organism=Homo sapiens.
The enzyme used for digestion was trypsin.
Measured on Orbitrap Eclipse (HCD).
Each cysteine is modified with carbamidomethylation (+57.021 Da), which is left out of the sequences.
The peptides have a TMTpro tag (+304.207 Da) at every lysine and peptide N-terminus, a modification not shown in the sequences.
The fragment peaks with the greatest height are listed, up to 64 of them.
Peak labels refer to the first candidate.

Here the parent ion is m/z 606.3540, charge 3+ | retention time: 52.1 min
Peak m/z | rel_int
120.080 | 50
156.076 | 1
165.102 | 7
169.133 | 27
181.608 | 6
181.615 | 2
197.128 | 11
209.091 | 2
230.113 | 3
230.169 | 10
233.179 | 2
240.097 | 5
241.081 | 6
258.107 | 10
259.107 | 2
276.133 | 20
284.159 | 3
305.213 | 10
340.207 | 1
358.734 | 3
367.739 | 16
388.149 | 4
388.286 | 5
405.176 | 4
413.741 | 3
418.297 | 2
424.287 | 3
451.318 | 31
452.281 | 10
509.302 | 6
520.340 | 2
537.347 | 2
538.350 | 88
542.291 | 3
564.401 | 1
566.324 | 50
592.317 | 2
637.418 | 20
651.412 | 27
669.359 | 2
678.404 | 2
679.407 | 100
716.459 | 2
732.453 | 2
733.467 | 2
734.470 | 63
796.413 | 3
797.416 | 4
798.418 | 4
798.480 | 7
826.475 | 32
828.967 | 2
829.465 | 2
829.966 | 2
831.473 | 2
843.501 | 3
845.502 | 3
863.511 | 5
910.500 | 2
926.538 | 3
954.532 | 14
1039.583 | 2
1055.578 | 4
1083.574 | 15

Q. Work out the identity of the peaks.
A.
m/z 451.318: y1
m/z 538.350: y2
m/z 637.418: y3
m/z 734.470: y4
m/z 367.739: y4^2+
m/z 863.511: y5
m/z 452.281: b1
m/z 509.302: b2
m/z 566.324: b3
m/z 679.407: b4
m/z 826.475: b5
m/z 954.532: b6
m/z 1083.574: b7
m/z 520.340: y2-H2O
m/z 716.459: y4-H2O
m/z 358.734: y4-H2O^2+
m/z 845.502: y5-H2O
m/z 424.287: a1
m/z 651.412: a4
m/z 798.480: a5
m/z 926.538: a6
m/z 1055.578: a7
m/z 169.133: PV-CO internal
m/z 197.128: PV internal
m/z 230.113: QE-CO internal
m/z 240.097: QE-H2O internal
m/z 258.107: QE internal
m/z 276.133: FQ internal
m/z 284.159: PVS internal
m/z 405.176: FQE internal
m/z 120.080: imm F
m/z 305.213: cleaved tag

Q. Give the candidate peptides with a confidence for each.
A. FGGIFQEPVSK
Probability correct: 99%

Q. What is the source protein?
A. Very large A-kinase anchor protein (CRYBG3, Q68DQ2), residues 2255 to 2265.

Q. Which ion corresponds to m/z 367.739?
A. The peak at m/z 367.739 is y4^2+: the last 4 residues (PVSK), charge 2+.

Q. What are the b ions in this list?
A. b1, b2, b3, b4, b5, b6 and b7.

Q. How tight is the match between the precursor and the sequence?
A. Theoretical m/z 606.3533; mass error +1.2 ppm.